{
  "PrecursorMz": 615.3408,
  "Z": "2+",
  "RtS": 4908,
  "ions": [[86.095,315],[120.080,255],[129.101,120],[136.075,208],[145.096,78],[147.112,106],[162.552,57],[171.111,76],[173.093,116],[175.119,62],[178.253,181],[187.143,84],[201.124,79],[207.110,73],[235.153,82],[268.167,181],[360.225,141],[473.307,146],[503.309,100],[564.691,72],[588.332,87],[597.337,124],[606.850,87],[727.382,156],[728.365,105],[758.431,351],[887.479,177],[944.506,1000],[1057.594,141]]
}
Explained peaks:
147.112 → y1
360.225 → y3
473.307 → y4
588.332 → y5
758.431 → y7
887.479 → y8
944.506 → y9
1057.594 → y10
173.093 → b2
129.101 → y1-H2O
268.167 → b3-H2O
145.096 → a2
171.111 → internal-IG
86.095 → immonium L/I
Peptide: ATIGEGLDINVK - 0.99
Modifications: none
Share of listed intensity explained: 64%

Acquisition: Digestion enzyme: trypsin. MS2 fragmentation method: HCD.